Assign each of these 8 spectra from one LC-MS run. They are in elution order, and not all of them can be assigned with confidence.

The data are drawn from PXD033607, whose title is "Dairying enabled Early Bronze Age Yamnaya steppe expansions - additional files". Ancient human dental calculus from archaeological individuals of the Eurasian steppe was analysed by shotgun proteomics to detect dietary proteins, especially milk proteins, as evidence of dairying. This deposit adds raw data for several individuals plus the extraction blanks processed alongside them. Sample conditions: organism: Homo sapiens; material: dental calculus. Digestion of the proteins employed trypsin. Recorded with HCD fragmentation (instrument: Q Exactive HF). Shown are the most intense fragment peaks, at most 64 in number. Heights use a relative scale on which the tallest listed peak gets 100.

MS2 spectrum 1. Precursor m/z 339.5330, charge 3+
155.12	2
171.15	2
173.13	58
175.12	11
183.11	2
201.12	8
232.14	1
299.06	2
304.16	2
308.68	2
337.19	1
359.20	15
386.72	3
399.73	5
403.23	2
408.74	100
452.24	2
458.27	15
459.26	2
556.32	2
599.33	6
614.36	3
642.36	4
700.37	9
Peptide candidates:
1. TVVTGRVER (high)
Calculated mass: 1015.5774 Da
Mass error: -0.3 ppm
Precursor neutral mass: 1015.577 Da
Stretches of unproven order: G5-R6
Annotated peaks:
155.12	2	?
171.15	2	?
173.13	58	a2
175.12	11	y1
183.11	2	b2-H2O
201.12	8	b2
232.14	1	?
299.06	2	?
304.16	2	y2
308.68	2	y5²⁺
337.19	1	?
359.20	15	y6²⁺
386.72	3	?
399.73	5	y7-H2O²⁺
403.23	2	y3
408.74	100	y7²⁺
452.24	2	?
458.27	15	y8²⁺
459.26	2	?
556.32	2	?
599.33	6	y5-NH3
614.36	3	b6
642.36	4	?
700.37	9	y6-NH3

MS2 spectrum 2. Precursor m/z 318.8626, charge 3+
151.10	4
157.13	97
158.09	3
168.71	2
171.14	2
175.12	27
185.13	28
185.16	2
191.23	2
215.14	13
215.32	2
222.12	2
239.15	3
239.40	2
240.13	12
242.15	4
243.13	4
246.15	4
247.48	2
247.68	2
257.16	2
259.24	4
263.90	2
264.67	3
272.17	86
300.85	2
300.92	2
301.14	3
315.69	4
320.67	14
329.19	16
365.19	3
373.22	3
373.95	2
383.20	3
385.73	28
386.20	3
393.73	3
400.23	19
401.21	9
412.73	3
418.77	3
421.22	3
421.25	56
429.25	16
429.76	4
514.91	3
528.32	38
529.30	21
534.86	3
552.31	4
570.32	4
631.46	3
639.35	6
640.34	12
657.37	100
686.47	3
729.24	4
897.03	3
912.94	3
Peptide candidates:
1. LAIQ[+0.9840]KQPR (fairly high)
2. LAIQKQ[+0.9840]PR (very low)
Positional isomers that this scan does not fully resolve.
Calculated mass: 953.5658 Da
Mass error: +0.2 ppm
Precursor neutral mass: 953.566 Da
Stretches of unproven order: none
Annotated peaks, assuming the first:
151.10	4	?
157.13	97	a2
158.09	3	y1-NH3
168.71	2	?
171.14	2	?
175.12	27	y1
185.13	28	b2
185.16	2	?
191.23	2	?
215.14	13	internal IQ[+0.9840]-CO
215.32	2	?
222.12	2	?
239.15	3	?
239.40	2	?
240.13	12	?
242.15	4	?
243.13	4	internal IQ[+0.9840]
246.15	4	?
247.48	2	?
247.68	2	?
257.16	2	internal KQ
259.24	4	?
263.90	2	?
264.67	3	y4²⁺
272.17	86	y2
300.85	2	?
300.92	2	?
301.14	3	?
315.69	4	?
320.67	14	y5-NH3²⁺
329.19	16	y5²⁺
365.19	3	?
373.22	3	?
373.95	2	?
383.20	3	y3-NH3
385.73	28	y6²⁺
386.20	3	internal Q[+0.9840]KQ
393.73	3	?
400.23	19	y3
401.21	9	?
412.73	3	y7-NH3²⁺
418.77	3	?
421.22	3	?
421.25	56	y7²⁺
429.25	16	?
429.76	4	?
514.91	3	?
528.32	38	y4
529.30	21	?
534.86	3	?
552.31	4	?
570.32	4	?
631.46	3	?
639.35	6	?
640.34	12	y5-NH3
657.37	100	y5
686.47	3	?
729.24	4	?
897.03	3	?
912.94	3	?

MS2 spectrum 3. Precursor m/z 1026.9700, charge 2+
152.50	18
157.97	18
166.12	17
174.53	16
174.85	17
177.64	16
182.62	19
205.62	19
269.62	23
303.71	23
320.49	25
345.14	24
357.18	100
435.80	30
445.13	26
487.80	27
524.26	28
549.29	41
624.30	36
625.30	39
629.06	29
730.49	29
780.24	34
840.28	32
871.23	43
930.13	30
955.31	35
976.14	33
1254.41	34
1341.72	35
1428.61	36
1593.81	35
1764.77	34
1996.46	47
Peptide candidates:
1. M[+15.9949]RFTSGTGSEVQMGYAEGK via the M+1 peak (very low)
2. MRFTSGTGSEVQM[+15.9949]GYAEGK via the M+1 peak (very low)
Positional isomers that this scan does not fully resolve.
Precursor neutral mass: 2051.925 Da (M+1 peak)
Annotated peaks, assuming the first:
152.50	18	?
157.97	18	?
166.12	17	?
174.53	16	?
174.85	17	?
177.64	16	?
182.62	19	?
205.62	19	?
269.62	23	?
303.71	23	?
320.49	25	?
345.14	24	?
357.18	100	?
435.80	30	?
445.13	26	?
487.80	27	?
524.26	28	?
549.29	41	?
624.30	36	y6
625.30	39	y6+i
629.06	29	?
730.49	29	?
780.24	34	?
840.28	32	?
871.23	43	?
930.13	30	?
955.31	35	?
976.14	33	?
1254.41	34	?
1341.72	35	?
1428.61	36	b13
1593.81	35	?
1764.77	34	?
1996.46	47	?

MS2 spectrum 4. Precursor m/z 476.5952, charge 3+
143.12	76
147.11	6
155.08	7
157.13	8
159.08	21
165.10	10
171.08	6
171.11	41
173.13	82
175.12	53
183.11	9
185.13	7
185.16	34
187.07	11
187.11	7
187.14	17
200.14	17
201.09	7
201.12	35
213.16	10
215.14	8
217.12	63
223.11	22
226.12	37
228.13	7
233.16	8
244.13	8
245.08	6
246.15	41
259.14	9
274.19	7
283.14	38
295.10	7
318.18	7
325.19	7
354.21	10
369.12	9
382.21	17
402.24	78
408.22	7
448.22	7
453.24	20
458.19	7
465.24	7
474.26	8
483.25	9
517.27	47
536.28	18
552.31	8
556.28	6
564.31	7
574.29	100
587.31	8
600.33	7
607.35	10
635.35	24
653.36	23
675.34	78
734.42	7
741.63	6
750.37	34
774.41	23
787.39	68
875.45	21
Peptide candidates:
1. AVGPQVTVTGDGVAR via the M+1 peak (high)
Calculated mass: 1425.7576 Da
Precursor neutral mass: 1426.764 Da (M+1 peak)
Stretches of unproven order: A1-V2, G12-V13
Annotated peaks:
143.12	76	a2
147.11	6	?
155.08	7	internal GP
157.13	8	?
159.08	21	internal TG
165.10	10	?
171.08	6	?
171.11	41	b2
173.13	82	internal VT-CO
175.12	53	y1
183.11	9	internal VT-H2O
185.13	7	?
185.16	34	?
187.07	11	?
187.11	7	?
187.14	17	?
200.14	17	a3
201.09	7	?
201.12	35	internal VT
213.16	10	?
215.14	8	?
217.12	63	?
223.11	22	?
226.12	37	internal PQ
228.13	7	b3
233.16	8	?
244.13	8	?
245.08	6	?
246.15	41	y2
259.14	9	y5²⁺
274.19	7	?
283.14	38	internal GPQ
295.10	7	?
318.18	7	?
325.19	7	b4
354.21	10	?
369.12	9	?
382.21	17	internal VGPQ
402.24	78	y4
408.22	7	?
448.22	7	?
453.24	20	b5
458.19	7	?
465.24	7	?
474.26	8	?
483.25	9	?
517.27	47	y5
536.28	18	?
552.31	8	b6
556.28	6	y6-H2O
564.31	7	?
574.29	100	y6
587.31	8	?
600.33	7	y12²⁺
607.35	10	?
635.35	24	b7-H2O
653.36	23	b7
675.34	78	y7
734.42	7	b8-H2O
741.63	6	?
750.37	34	?
774.41	23	y8
787.39	68	?
875.45	21	y9

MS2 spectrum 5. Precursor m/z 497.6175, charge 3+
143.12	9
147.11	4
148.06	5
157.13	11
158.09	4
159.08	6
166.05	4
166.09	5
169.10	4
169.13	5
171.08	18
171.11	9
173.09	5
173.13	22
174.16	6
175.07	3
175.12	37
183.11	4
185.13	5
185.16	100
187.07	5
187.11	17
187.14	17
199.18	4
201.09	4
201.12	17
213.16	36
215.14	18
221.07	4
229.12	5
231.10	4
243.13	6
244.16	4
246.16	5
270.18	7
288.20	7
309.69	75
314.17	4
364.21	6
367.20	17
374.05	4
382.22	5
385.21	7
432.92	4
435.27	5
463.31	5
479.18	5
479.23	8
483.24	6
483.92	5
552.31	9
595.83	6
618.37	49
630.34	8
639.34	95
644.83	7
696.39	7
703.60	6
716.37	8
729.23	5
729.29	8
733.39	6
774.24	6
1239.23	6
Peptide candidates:
1. VISSGTVLDSSRLR via the M+1 peak (high)
Calculated mass: 1488.8260 Da
Precursor neutral mass: 1489.831 Da (M+1 peak)
Stretches of unproven order: V1-I2, G5-L8, S10-R12
Annotated peaks:
143.12	9	?
147.11	4	?
148.06	5	?
157.13	11	?
158.09	4	y1-NH3
159.08	6	internal GT
166.05	4	?
166.09	5	?
169.10	4	?
169.13	5	?
171.08	18	?
171.11	9	?
173.09	5	?
173.13	22	internal IS-CO
174.16	6	?
175.07	3	internal SS
175.12	37	y1
183.11	4	internal IS-H2O
185.13	5	?
185.16	100	a2
187.07	5	?
187.11	17	?
187.14	17	?
199.18	4	?
201.09	4	?
201.12	17	internal IS
213.16	36	b2
215.14	18	?
221.07	4	?
229.12	5	internal LD
231.10	4	?
243.13	6	?
244.16	4	?
246.16	5	?
270.18	7	?
288.20	7	y2
309.69	75	y5²⁺
314.17	4	?
364.21	6	?
367.20	17	y6²⁺
374.05	4	?
382.22	5	?
385.21	7	?
432.92	4	?
435.27	5	?
463.31	5	?
479.18	5	?
479.23	8	?
483.24	6	?
483.92	5	?
552.31	9	y10²⁺
595.83	6	y11²⁺
618.37	49	y5
630.34	8	y12-H2O²⁺
639.34	95	y12²⁺
644.83	7	?
696.39	7	?
703.60	6	?
716.37	8	y6-NH3
729.23	5	?
729.29	8	?
733.39	6	y6
774.24	6	?
1239.23	6	?

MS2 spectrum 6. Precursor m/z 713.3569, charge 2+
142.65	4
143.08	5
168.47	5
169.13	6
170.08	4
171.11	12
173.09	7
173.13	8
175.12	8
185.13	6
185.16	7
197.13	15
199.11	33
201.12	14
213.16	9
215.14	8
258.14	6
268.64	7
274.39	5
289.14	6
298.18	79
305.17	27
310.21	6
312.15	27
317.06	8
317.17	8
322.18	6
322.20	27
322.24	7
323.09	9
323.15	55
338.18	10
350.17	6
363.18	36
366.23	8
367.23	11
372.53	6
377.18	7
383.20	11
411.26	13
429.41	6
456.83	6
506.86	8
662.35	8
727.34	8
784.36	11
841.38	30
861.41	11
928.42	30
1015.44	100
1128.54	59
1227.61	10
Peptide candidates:
1. TLGPQSGDDGKGHR via the M+1 peak (medium)
Precursor neutral mass: 1424.699 Da (M+1 peak)
Annotated peaks:
142.65	4	?
143.08	5	?
168.47	5	?
169.13	6	?
170.08	4	?
171.11	12	?
173.09	7	?
173.13	8	?
175.12	8	y1
185.13	6	?
185.16	7	?
197.13	15	b2-H2O
199.11	33	?
201.12	14	?
213.16	9	?
215.14	8	b2
258.14	6	?
268.64	7	?
274.39	5	?
289.14	6	?
298.18	79	?
305.17	27	?
310.21	6	?
312.15	27	?
317.06	8	?
317.17	8	?
322.18	6	?
322.20	27	?
322.24	7	?
323.09	9	?
323.15	55	?
338.18	10	?
350.17	6	?
363.18	36	?
366.23	8	?
367.23	11	?
372.53	6	?
377.18	7	?
383.20	11	?
411.26	13	?
429.41	6	?
456.83	6	?
506.86	8	?
662.35	8	?
727.34	8	?
784.36	11	y7
841.38	30	y8
861.41	11	?
928.42	30	b10
1015.44	100	?
1128.54	59	?
1227.61	10	?

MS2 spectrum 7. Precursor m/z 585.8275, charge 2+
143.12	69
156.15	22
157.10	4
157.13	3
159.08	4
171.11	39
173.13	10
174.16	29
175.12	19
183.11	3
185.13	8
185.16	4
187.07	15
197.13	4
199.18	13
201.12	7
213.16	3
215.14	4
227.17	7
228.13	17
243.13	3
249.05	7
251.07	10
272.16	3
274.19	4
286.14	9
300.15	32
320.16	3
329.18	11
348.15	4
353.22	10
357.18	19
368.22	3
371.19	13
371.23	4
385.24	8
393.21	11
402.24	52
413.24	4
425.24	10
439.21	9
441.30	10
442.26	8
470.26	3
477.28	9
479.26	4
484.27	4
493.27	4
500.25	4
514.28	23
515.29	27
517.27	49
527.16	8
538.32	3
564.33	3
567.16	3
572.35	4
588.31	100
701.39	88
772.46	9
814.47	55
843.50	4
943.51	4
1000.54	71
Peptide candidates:
1. AVGELLAN[+0.9840]QVR (fairly high)
2. AVGELLANQ[+0.9840]VR (very low)
Positional isomers that this scan does not fully resolve.
Calculated mass: 1169.6404 Da
Mass error: +0.0 ppm
Precursor neutral mass: 1169.640 Da
Stretches of unproven order: A1-V2
Annotated peaks, assuming the first:
143.12	69	a2
156.15	22	?
157.10	4	internal VG
157.13	3	internal LA-CO
159.08	4	internal GE-CO
171.11	39	b2
173.13	10	?
174.16	29	?
175.12	19	y1
183.11	3	?
185.13	8	internal LA
185.16	4	?
187.07	15	internal GE
197.13	4	?
199.18	13	internal LL-CO
201.12	7	?
213.16	3	?
215.14	4	internal EL-CO
227.17	7	internal LL
228.13	17	b3
243.13	3	internal EL
249.05	7	?
251.07	10	?
272.16	3	?
274.19	4	y2
286.14	9	internal VGE
300.15	32	internal GEL
320.16	3	?
329.18	11	a4
348.15	4	?
353.22	10	?
357.18	19	b4
368.22	3	?
371.19	13	?
371.23	4	?
385.24	8	?
393.21	11	?
402.24	52	y3
413.24	4	internal GELL
425.24	10	?
439.21	9	?
441.30	10	?
442.26	8	a5
470.26	3	b5
477.28	9	?
479.26	4	?
484.27	4	?
493.27	4	?
500.25	4	y4-NH3
514.28	23	?
515.29	27	?
517.27	49	y4
527.16	8	?
538.32	3	?
564.33	3	?
567.16	3	?
572.35	4	?
588.31	100	y5
701.39	88	y6
772.46	9	?
814.47	55	y7
843.50	4	?
943.51	4	y8
1000.54	71	y9

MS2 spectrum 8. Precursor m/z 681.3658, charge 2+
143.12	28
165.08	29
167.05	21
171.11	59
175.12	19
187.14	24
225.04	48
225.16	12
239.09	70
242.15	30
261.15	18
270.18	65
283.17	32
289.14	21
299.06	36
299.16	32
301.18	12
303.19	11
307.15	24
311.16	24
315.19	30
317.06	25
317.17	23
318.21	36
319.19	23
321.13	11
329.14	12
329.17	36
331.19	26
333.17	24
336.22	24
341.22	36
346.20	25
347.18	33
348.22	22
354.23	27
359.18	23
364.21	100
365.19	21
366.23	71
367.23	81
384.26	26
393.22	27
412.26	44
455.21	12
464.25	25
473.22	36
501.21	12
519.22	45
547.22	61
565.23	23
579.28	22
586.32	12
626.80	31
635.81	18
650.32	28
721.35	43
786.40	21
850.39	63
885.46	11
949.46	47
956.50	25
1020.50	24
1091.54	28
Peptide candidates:
1. AVASRATEVSSQR (very low)
2. VAVQIELM[+15.9949]QEGK via the M+1 peak (very low)
3. VAQVIELM[+15.9949]QEGK via the M+1 peak (very low)
4. VAQIVELM[+15.9949]QEGK via the M+1 peak (very low)
Precursor neutral mass: 1360.717 Da
Annotated peaks, assuming the first:
143.12	28	a2
165.08	29	?
167.05	21	?
171.11	59	b2
175.12	19	y1
187.14	24	?
225.04	48	?
225.16	12	?
239.09	70	?
242.15	30	b3
261.15	18	?
270.18	65	?
283.17	32	?
289.14	21	?
299.06	36	?
299.16	32	?
301.18	12	?
303.19	11	?
307.15	24	?
311.16	24	?
315.19	30	?
317.06	25	?
317.17	23	?
318.21	36	?
319.19	23	?
321.13	11	?
329.14	12	?
329.17	36	?
331.19	26	?
333.17	24	?
336.22	24	?
341.22	36	?
346.20	25	?
347.18	33	?
348.22	22	?
354.23	27	?
359.18	23	?
364.21	100	?
365.19	21	?
366.23	71	?
367.23	81	?
384.26	26	?
393.22	27	?
412.26	44	?
455.21	12	?
464.25	25	?
473.22	36	?
501.21	12	?
519.22	45	?
547.22	61	?
565.23	23	?
579.28	22	?
586.32	12	?
626.80	31	?
635.81	18	?
650.32	28	?
721.35	43	?
786.40	21	?
850.39	63	?
885.46	11	?
949.46	47	?
956.50	25	?
1020.50	24	?
1091.54	28	?